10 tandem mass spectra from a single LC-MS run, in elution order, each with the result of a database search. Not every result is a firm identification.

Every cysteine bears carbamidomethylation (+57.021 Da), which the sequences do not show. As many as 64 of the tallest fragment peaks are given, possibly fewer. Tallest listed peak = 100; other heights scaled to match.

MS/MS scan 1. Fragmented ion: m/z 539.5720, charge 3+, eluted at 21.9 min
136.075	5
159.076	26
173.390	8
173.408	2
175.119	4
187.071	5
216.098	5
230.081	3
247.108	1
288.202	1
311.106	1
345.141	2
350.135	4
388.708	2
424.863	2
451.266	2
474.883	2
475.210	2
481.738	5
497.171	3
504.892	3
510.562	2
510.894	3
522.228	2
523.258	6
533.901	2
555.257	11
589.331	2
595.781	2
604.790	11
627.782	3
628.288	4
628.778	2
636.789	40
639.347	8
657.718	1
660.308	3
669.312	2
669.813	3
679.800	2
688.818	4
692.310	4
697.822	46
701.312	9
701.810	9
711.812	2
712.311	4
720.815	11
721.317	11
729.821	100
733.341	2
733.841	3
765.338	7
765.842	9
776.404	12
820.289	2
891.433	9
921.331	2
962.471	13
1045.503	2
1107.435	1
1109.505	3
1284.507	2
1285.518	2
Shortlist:
1. SAGEYM[Oxidation]ADHTSYIR | confident
Monoisotopic mass: 1615.6937 Da; Precursor error: +0.3 ppm; Species: Ferrimicrobium acidiphilum; Residues whose order the peaks leave open: T10-S11
Interpreted peaks:
136.075	5	imm. Y
159.076	26	b2
173.390	8	?
173.408	2	?
175.119	4	y1
187.071	5	internal-GE
216.098	5	b3
230.081	3	?
247.108	1	?
288.202	1	y2
311.106	1	internal-YM[Oxidation]
345.141	2	b4
350.135	4	internal-GEY
388.708	2	y6++
424.863	2	?
451.266	2	y3
474.883	2	?
475.210	2	?
481.738	5	y8++
497.171	3	internal-GEYM[Oxidation]
504.892	3	?
510.562	2	y13+++
510.894	3	y13+++ iso1
522.228	2	?
523.258	6	y9-CH4SO++
533.901	2	precursor-NH3+++
555.257	11	y9++
589.331	2	?
595.781	2	?
604.790	11	y10-CH4SO++
627.782	3	y10-H2O++
628.288	4	y10-H2O++ iso1
628.778	2	?
636.789	40	y10++
639.347	8	y5
657.718	1	?
660.308	3	?
669.312	2	y11-CH4SO++
669.813	3	y11-CH4SO++ iso1
679.800	2	?
688.818	4	?
692.310	4	y11-H2O++
697.822	46	y12-CH4SO++
701.312	9	y11++
701.810	9	y11++ iso1
711.812	2	?
712.311	4	?
720.815	11	y12-H2O++
721.317	11	y12-H2O++ iso1
729.821	100	y12++
733.341	2	y13-CH4SO++
733.841	3	y13-CH4SO++ iso1
765.338	7	y13++
765.842	9	y13++ iso1
776.404	12	y6
820.289	2	?
891.433	9	y7
921.331	2	?
962.471	13	y8
1045.503	2	y9-CH4SO
1107.435	1	?
1109.505	3	y9
1284.507	2	?
1285.518	2	?

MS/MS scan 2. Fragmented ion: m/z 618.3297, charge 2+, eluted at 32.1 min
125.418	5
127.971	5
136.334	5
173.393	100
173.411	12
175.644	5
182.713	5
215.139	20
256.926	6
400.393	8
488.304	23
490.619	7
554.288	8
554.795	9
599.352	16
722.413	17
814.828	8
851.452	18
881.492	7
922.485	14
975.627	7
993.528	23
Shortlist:
1. EIAAEVYLAEK | probable
Monoisotopic mass: 1234.6445 Da; Precursor error: +0.3 ppm; Species: Ferrimicrobium acidiphilum; Residues whose order the peaks leave open: E1-I2, V6-K11
Interpreted peaks:
125.418	5	?
127.971	5	?
136.334	5	?
173.393	100	?
173.411	12	?
175.644	5	?
182.713	5	?
215.139	20	a2
256.926	6	?
400.393	8	?
488.304	23	?
490.619	7	?
554.288	8	?
554.795	9	?
599.352	16	?
722.413	17	y6
814.828	8	?
851.452	18	y7
881.492	7	?
922.485	14	y8
975.627	7	?
993.528	23	y9

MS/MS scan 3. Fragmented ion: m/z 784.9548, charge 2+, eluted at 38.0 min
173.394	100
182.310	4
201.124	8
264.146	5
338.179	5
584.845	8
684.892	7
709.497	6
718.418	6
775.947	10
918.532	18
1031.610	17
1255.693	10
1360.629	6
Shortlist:
1. TVLSHLSLILSTER | probable
Monoisotopic mass: 1567.8934 Da; Precursor error: +1.1 ppm; Species: Ferrimicrobium acidiphilum; Residues whose order the peaks leave open: T1-V2, S7-L8, I9-R14
Interpreted peaks:
173.394	100	?
182.310	4	?
201.124	8	b2
264.146	5	?
338.179	5	?
584.845	8	y10++
684.892	7	y12++
709.497	6	?
718.418	6	y6
775.947	10	precursor-H2O++
918.532	18	y8
1031.610	17	y9
1255.693	10	y11
1360.629	6	?

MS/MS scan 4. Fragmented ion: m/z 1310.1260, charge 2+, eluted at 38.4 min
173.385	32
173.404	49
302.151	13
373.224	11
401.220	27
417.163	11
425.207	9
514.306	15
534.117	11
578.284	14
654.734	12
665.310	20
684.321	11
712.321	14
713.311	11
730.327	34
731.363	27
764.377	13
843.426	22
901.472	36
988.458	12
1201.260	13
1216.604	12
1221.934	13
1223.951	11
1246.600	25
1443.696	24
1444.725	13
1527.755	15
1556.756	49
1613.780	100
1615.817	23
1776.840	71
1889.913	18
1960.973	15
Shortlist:
1. SEAELEALYGPNVTEDGIGGEEALR | probable
Monoisotopic mass: 2618.2348 Da; Precursor error: +1.0 ppm; Species: Ferrimicrobium acidiphilum; Residues whose order the peaks leave open: S1-E4, L5-E6, P11-V13, T14-D16, G17-I18, G19-R25
Interpreted peaks:
173.385	32	?
173.404	49	?
302.151	13	?
373.224	11	?
401.220	27	?
417.163	11	b4
425.207	9	?
514.306	15	?
534.117	11	?
578.284	14	?
654.734	12	?
665.310	20	?
684.321	11	?
712.321	14	b7-H2O
713.311	11	?
730.327	34	b7
731.363	27	y7
764.377	13	?
843.426	22	b8
901.472	36	y9
988.458	12	b9-H2O
1201.260	13	?
1216.604	12	?
1221.934	13	?
1223.951	11	?
1246.600	25	y12
1443.696	24	?
1444.725	13	?
1527.755	15	?
1556.756	49	y15
1613.780	100	y16
1615.817	23	?
1776.840	71	y17
1889.913	18	y18
1960.973	15	y19

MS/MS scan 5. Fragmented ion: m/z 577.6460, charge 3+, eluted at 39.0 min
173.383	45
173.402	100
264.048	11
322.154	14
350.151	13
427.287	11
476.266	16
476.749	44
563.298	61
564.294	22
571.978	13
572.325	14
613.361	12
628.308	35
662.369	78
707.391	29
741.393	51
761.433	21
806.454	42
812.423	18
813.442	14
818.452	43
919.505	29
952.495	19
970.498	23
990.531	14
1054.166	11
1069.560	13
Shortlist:
1. HYVLDLATGVVSFGPR | confident
Monoisotopic mass: 1729.9152 Da; Precursor error: +0.6 ppm; Species: Ferrimicrobium acidiphilum; Residues whose order the peaks leave open: H1-D5, F13-R16
Interpreted peaks:
173.383	45	?
173.402	100	?
264.048	11	?
322.154	14	?
350.151	13	?
427.287	11	?
476.266	16	y4
476.749	44	b9-H2O++
563.298	61	y5
564.294	22	?
571.978	13	precursor-NH3+++
572.325	14	?
613.361	12	?
628.308	35	b5
662.369	78	y6
707.391	29	y14-NH3++
741.393	51	b6
761.433	21	y7
806.454	42	?
812.423	18	b7
813.442	14	?
818.452	43	y8
919.505	29	y9
952.495	19	b9-H2O
970.498	23	b9
990.531	14	y10
1054.166	11	?
1069.560	13	b10

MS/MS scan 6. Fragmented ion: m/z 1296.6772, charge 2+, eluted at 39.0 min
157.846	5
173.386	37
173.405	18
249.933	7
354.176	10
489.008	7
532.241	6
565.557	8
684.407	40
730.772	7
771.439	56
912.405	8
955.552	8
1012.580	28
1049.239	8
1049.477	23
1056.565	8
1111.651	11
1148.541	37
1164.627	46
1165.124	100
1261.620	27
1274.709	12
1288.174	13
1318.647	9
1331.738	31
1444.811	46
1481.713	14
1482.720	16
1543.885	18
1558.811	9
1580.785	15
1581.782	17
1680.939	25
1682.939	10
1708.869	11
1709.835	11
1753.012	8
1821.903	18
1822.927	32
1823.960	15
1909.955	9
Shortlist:
1. TYPYGSTAAHVLGYVGAISPQQLAK | probable
Monoisotopic mass: 2591.3384 Da; Precursor error: +0.6 ppm; Species: Ferrimicrobium acidiphilum; Residues whose order the peaks leave open: T1-Y2, P3-A9, A17-I18, P20-K25
Interpreted peaks:
157.846	5	?
173.386	37	?
173.405	18	?
249.933	7	?
354.176	10	internal-PQQ
489.008	7	?
532.241	6	?
565.557	8	?
684.407	40	y6
730.772	7	?
771.439	56	y7
912.405	8	b9
955.552	8	y9
1012.580	28	y10
1049.239	8	?
1049.477	23	b10
1056.565	8	?
1111.651	11	y11
1148.541	37	b11
1164.627	46	y23++
1165.124	100	y23++ iso1
1261.620	27	b12
1274.709	12	y12
1288.174	13	precursor-NH3++
1318.647	9	b13
1331.738	31	y13
1444.811	46	y14
1481.713	14	b14
1482.720	16	b14 iso1
1543.885	18	y15
1558.811	9	?
1580.785	15	b15
1581.782	17	b15 iso1
1680.939	25	y16
1682.939	10	?
1708.869	11	?
1709.835	11	?
1753.012	8	?
1821.903	18	b18
1822.927	32	?
1823.960	15	?
1909.955	9	?

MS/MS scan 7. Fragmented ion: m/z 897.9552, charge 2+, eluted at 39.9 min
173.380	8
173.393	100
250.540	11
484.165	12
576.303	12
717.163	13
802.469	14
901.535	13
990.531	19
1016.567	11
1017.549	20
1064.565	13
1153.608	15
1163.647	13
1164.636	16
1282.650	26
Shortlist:
1. LANDVEYGLASSIWTR | possible
Interpreted peaks:
173.380	8	?
173.393	100	?
250.540	11	?
484.165	12	?
576.303	12	?
717.163	13	?
802.469	14	?
901.535	13	?
990.531	19	y9
1016.567	11	?
1017.549	20	?
1064.565	13	?
1153.608	15	y10
1163.647	13	?
1164.636	16	?
1282.650	26	y11

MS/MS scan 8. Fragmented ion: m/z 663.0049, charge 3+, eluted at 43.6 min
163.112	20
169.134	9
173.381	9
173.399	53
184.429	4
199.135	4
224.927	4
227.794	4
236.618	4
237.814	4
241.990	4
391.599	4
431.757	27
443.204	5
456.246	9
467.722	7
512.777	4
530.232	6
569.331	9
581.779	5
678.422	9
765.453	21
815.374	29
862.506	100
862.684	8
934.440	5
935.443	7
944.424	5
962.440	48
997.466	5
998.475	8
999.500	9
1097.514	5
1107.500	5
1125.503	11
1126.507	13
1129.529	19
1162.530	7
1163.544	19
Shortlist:
1. ASHFSIGDFYPSSLALFK | probable
Monoisotopic mass: 1985.9887 Da; Precursor error: +2.1 ppm; Species: Ferrimicrobium acidiphilum; Residues whose order the peaks leave open: A1-F4, I6-D8, S13-K18
Interpreted peaks:
163.112	20	?
169.134	9	?
173.381	9	?
173.399	53	?
184.429	4	?
199.135	4	?
224.927	4	?
227.794	4	?
236.618	4	?
237.814	4	?
241.990	4	?
391.599	4	?
431.757	27	y8++
443.204	5	b4
456.246	9	internal-PSSLA
467.722	7	?
512.777	4	?
530.232	6	b5
569.331	9	internal-PSSLAL
581.779	5	?
678.422	9	y6
765.453	21	y7
815.374	29	b8
862.506	100	y8
862.684	8	?
934.440	5	a9
935.443	7	?
944.424	5	b9-H2O
962.440	48	b9
997.466	5	?
998.475	8	?
999.500	9	?
1097.514	5	a10
1107.500	5	b10-H2O
1125.503	11	b10
1126.507	13	b10 iso1
1129.529	19	?
1162.530	7	?
1163.544	19	?

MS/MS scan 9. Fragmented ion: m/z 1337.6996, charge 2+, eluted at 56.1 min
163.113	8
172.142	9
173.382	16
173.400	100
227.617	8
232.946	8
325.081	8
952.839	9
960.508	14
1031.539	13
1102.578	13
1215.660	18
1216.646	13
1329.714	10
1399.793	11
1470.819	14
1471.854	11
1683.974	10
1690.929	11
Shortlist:
1. GSDSSANPYLVLAALLAAGETGVIGEAK | possible
Interpreted peaks:
163.113	8	?
172.142	9	?
173.382	16	?
173.400	100	?
227.617	8	?
232.946	8	?
325.081	8	?
952.839	9	?
960.508	14	y10
1031.539	13	y11
1102.578	13	y12
1215.660	18	y13
1216.646	13	?
1329.714	10	?
1399.793	11	y15
1470.819	14	y16
1471.854	11	?
1683.974	10	?
1690.929	11	?

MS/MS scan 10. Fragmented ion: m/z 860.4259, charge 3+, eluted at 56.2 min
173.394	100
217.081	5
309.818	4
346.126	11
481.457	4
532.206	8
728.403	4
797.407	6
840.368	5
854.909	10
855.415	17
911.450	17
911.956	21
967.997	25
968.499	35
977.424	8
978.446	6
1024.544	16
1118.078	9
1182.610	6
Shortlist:
1. SEEWILLDFGSLIVHCFSAEAR | probable
Monoisotopic mass: 2578.2526 Da; Precursor error: +1.3 ppm; Species: Ferrimicrobium acidiphilum; Residues whose order the peaks leave open: S1-E2, F9-V14, C16-R22
Interpreted peaks:
173.394	100	?
217.081	5	b2
309.818	4	?
346.126	11	b3
481.457	4	?
532.206	8	b4
728.403	4	?
797.407	6	y14++
840.368	5	y7
854.909	10	y15++
855.415	17	y15++ iso1
911.450	17	y16++
911.956	21	y16++ iso1
967.997	25	y17++
968.499	35	y17++ iso1
977.424	8	y8
978.446	6	?
1024.544	16	y18++
1118.078	9	?
1182.610	6	?

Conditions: The sample is from Ferrimicrobium acidiphilum DSM 19497. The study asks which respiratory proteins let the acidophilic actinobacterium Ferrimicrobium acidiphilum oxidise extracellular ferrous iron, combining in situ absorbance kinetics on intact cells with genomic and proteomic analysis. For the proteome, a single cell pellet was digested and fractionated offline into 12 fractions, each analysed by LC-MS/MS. The sample: run type: fraction series; strain: DSM 19497; material: cells; fraction: basic reverse phase fraction 05. Cleavage enzyme: trypsin. For these measurements the instrument was Orbitrap Fusion and fragmentation was done by HCD.